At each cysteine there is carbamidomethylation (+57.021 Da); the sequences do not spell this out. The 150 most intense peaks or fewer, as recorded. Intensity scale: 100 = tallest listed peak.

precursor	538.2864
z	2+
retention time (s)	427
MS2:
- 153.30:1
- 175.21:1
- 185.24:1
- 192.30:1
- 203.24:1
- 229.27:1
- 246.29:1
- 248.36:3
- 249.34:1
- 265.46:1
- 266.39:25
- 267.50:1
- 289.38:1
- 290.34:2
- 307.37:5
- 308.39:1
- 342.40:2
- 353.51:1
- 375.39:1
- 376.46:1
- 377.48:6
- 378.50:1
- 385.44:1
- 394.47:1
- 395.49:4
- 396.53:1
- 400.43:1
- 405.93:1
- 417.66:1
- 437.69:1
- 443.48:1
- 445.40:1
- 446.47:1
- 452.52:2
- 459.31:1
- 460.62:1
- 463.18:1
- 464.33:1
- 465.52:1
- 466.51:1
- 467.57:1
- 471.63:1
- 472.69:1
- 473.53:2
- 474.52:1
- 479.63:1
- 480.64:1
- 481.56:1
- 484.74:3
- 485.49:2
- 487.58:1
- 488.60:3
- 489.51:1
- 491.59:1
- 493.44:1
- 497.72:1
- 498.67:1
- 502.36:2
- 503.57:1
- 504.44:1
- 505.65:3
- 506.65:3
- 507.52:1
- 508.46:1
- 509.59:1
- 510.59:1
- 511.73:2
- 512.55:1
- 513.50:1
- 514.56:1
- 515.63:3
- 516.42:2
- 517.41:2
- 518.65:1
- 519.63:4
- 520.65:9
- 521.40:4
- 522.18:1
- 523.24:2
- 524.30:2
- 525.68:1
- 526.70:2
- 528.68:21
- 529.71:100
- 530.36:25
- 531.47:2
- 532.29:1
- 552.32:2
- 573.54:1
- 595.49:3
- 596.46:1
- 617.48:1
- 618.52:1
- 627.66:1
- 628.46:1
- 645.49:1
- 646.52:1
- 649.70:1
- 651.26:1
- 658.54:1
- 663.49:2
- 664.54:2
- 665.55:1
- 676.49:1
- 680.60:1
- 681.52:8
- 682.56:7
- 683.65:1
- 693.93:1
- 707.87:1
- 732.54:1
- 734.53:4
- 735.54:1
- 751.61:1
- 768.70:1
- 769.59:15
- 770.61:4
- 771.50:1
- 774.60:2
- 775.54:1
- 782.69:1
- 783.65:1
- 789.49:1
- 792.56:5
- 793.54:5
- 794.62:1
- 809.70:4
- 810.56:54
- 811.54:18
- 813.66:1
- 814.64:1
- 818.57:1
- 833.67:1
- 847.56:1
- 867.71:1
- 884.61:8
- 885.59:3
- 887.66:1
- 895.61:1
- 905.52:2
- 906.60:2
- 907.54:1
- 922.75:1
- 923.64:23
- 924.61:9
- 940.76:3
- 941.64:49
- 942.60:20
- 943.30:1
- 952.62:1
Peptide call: K[+6.0201]GDSSAEELK[+6.0201], 99%
Molecular formula: C31[13C]12H74N12O19
Theoretical neutral mass: 1074.5596 Da
Error: -1.2 ppm
Matched intensity: 62%
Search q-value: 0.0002
Peak labels: 266.39 y2, 395.49 y3, 595.49 y5, 769.59 y7, 884.61 y8, 941.64 y9, 307.37 b3, 681.52 b7, 810.56 b8, 923.64 b9, 248.36 y2-18, 792.56 b8-18, 793.54 b8-17, 905.52 b9-18, 906.60 b9-17, 529.71 prec-18^2+, 396.53 y3 M+1, 596.46 y5 M+1, 770.61 y7 M+1, 794.62 b8-17 M+1, 811.54 b8 M+1, 885.59 y8 M+1, 907.54 b9-17 M+1, 942.60 y9 M+1

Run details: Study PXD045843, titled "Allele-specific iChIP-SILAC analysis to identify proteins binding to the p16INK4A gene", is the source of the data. Sample: Homo sapiens. Sample conditions: strain: HCT116; material: cells; treatment: anti-FLAG immunoprecipitation (iChIP of p16INK4A locus). The proteins had been digested by trypsin. MS instrument: LTQ Orbitrap Velos | fragmentation: CID. Fragments were measured at unit resolution, so match them within 0.5 m/z.